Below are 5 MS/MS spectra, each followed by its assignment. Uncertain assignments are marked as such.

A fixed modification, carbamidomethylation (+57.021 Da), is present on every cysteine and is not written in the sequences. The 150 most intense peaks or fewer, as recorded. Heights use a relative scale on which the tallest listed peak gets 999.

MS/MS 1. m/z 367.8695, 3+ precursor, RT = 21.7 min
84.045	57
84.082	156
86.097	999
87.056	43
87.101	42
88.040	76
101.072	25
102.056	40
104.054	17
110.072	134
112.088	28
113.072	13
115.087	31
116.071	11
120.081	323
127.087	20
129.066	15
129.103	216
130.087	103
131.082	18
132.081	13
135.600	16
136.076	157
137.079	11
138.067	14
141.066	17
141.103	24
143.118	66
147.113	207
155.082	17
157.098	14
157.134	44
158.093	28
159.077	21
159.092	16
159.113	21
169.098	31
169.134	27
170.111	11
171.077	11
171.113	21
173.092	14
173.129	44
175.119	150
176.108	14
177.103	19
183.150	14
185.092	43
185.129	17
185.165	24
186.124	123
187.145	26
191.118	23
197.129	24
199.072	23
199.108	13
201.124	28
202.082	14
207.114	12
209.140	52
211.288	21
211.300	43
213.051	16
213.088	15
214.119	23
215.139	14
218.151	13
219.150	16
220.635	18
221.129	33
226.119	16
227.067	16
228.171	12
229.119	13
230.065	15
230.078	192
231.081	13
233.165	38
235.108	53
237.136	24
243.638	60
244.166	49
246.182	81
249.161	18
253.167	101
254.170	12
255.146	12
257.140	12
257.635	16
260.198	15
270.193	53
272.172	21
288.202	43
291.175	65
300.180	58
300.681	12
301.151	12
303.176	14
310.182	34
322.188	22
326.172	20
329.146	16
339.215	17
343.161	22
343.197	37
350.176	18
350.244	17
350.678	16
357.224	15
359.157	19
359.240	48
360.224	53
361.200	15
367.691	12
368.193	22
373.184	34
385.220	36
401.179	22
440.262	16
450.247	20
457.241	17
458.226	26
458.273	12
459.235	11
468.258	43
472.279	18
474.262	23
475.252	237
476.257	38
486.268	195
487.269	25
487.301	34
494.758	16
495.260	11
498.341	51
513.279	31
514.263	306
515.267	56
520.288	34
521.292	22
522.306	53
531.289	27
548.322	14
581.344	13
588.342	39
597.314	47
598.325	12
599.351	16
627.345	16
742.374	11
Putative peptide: LRS(fo)EIDNVK - 85%; or none of these - 15%
Bond coverage: 8 of 8
Observed mass: 1100.587 Da
What each peak is:
ion	m/z
L/I immonium	86.097
b4	514.263
y4	475.252
y1-H2O	129.103
y1	147.113
a4	486.268
K-NH3 immonium	84.082
y1-NH3	130.087
b2-NH3	253.167
y2	246.182
D immonium	88.040
E-H2O immonium	84.045
b4 M+1	515.267
b2	270.193
y3	360.224
N immonium	87.056
L/I immonium M+1	87.101
E immonium	102.056
y5	588.342
y4 M+1	476.257
y3-NH3	343.197
b3	385.220
R-NH3 immonium	112.088
y4-NH3	458.226
a4 M+1	487.269
int(RS(fo)E)	401.179
int(IDN)	343.161
b2-NH3^2	127.087
y4-H2O	457.241
a5	599.351
b5	627.345
y8^2	494.758
b4^2	257.635
b2^2	135.600
int(DNV)	329.146
a3	357.224
y2-H2O	228.171
b2-NH3 M+1	254.170
y8^2 M+1	495.260
b6	742.374

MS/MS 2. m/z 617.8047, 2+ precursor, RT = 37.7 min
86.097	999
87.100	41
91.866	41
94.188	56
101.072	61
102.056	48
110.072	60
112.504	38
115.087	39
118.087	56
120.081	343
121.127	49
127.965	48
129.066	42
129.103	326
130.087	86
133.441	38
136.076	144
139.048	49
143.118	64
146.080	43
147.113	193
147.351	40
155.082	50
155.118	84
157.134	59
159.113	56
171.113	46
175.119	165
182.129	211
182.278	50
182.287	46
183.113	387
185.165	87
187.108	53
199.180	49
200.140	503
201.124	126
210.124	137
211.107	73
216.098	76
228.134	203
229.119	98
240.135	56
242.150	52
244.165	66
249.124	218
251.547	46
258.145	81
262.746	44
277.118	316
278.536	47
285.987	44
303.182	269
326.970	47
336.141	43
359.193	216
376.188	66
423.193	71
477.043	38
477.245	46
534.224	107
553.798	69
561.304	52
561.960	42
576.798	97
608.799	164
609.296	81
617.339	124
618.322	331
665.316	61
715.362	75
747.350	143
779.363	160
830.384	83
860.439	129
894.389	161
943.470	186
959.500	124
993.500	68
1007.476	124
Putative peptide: QVLDNLT(fo)M(ox)EK - 90%
Bond coverage: 6 of 9
Observed mass: 1233.595 Da
What each peak is:
ion	m/z
L/I immonium	86.097
a2	200.140
y1-H2O	129.103
y3-CH4SO	359.193
b2	228.134
y1	147.113
y8-CH4SO	943.470
precursor-H2O^2	608.799
y7	894.389
y6	779.363
b2-H2O	210.124
y8	1007.476
y4-H2O	534.224
y1-NH3	130.087
precursor-H2O^2 M+1	609.296
y2-H2O	258.145
y6-CH4SO	715.362
b2-NH3	211.107
y3	423.193
a1	101.072
y5	665.316
E immonium	102.056
L/I immonium M+1	87.100

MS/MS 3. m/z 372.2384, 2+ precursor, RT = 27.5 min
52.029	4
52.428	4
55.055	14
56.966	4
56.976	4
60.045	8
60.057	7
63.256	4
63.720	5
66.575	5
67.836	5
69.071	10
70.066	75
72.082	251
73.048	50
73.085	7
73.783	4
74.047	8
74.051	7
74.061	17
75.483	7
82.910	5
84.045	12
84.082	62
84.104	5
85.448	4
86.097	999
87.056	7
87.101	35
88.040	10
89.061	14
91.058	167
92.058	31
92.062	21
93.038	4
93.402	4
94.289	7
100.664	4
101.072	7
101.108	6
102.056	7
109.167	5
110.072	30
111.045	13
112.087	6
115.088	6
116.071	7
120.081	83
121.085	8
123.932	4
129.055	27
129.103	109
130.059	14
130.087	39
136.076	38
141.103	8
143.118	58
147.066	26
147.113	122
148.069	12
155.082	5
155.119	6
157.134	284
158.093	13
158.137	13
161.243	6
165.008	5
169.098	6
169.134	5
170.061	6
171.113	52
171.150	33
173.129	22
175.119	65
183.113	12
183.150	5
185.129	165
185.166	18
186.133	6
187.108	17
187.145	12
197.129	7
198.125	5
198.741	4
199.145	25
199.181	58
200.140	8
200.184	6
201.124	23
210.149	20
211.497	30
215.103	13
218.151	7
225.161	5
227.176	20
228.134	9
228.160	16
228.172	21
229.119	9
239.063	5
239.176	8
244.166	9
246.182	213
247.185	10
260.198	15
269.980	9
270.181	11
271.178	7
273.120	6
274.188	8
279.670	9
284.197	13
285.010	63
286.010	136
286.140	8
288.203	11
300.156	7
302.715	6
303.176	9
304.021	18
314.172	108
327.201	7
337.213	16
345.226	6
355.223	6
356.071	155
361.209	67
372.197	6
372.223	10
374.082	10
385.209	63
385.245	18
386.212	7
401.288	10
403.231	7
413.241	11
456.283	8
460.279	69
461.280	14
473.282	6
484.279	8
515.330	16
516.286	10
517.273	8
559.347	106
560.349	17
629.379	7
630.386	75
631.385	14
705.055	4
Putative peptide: LAVELAK - 60%; or IGIEALK - 5%; or none of these - 35%
Another sequence also explains some of the peaks.
Observed mass: 742.462 Da
What each peak is for the first candidate:
ion	m/z
L/I immonium	86.097
a2	157.134
V immonium	72.082
b2	185.129
y1	147.113
y1-H2O	129.103
int(ELA)	314.172
y5	559.347
y6	630.386
y4	460.279
K-NH3 immonium	84.082
int(AV-CO)	143.118
int(AV)	171.113
y1-NH3	130.087
L/I immonium M+1	87.101
y2-NH3	201.124
a4	385.245
y5 M+1	560.349
y4 M+1	461.280
y6 M+1	631.385
a2 M+1	158.137
b3	284.197
E-H2O immonium	84.045
b4	413.241
int(VE)	229.119
y2-H2O	200.140
V immonium M+1	73.085
y2	218.151
int(AVE)	300.156
E immonium	102.056
b2 M+1	186.133
K immonium	101.108

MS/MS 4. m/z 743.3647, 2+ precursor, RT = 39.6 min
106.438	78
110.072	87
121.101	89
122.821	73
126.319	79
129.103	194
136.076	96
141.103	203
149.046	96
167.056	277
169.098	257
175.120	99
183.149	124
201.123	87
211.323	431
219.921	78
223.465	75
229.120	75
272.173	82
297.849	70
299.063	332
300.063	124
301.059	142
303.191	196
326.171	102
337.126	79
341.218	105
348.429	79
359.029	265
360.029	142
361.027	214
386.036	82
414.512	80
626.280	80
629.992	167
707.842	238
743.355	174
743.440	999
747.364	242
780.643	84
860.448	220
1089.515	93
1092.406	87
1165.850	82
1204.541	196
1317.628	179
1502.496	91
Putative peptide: APLDNDIGVSEAT(fo)R - 50%; or APLDNDIGVS(fo)EATR - 35%; or none of these - 15%
Same sequence; the site is what is uncertain.
Observed mass: 1484.715 Da
What each peak is for the first candidate:
ion	m/z
b2	169.098
y7	747.364
y13^2	707.842
y8	860.448
a2	141.103
y11	1204.541
y12	1317.628
int(PLD)	326.171
y1	175.120
y10	1089.515
b6	626.280

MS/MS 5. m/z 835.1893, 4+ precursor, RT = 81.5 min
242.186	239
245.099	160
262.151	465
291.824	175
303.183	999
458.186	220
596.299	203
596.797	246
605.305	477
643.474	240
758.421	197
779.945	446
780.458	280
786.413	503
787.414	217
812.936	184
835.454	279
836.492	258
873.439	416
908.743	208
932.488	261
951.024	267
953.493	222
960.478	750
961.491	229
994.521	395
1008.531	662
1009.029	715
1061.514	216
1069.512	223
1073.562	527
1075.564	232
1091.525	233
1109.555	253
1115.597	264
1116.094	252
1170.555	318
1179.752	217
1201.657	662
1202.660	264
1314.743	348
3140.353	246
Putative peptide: IITHPNFNGNTLDNDIMLIKLSSPAT(fo)LNSR - 25%; or IITHPNFNGNTLDNDIMLIKLSSPATLNS(fo)R - 5%; or none of these - 70%
Same sequence; the site is what is uncertain.
Observed mass: 3336.728 Da
What each peak is for the first candidate:
ion	m/z
y9	960.478
y18^2 M+1	1009.029
y18^2	1008.531
y11	1201.657
y10	1073.562
y7	786.413
b11^2	605.305
y2	262.151
y14^2	779.945
y8	873.439
b9	994.521
y12	1314.743
y17^2	951.024
y20^2	1115.597
y11 M+1	1202.660
y20^2 M+1	1116.094
b11-NH3^2	596.797
int(IK)	242.186
b10-NH3	1091.525
y29^3	1075.564
int(LDND)	458.186
y7 M+1	787.414
b11-H2O^2	596.299

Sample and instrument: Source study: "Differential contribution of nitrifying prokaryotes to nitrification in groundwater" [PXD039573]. Organism of origin: Escherichia coli. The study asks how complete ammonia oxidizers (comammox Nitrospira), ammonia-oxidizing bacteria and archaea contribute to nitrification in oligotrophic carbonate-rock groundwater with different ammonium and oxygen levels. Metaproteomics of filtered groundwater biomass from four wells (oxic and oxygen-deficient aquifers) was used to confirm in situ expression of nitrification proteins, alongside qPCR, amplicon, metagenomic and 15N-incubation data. Proteins were digested with trypsin. Precursors were fragmented using HCD; instrument: Q Exactive HF.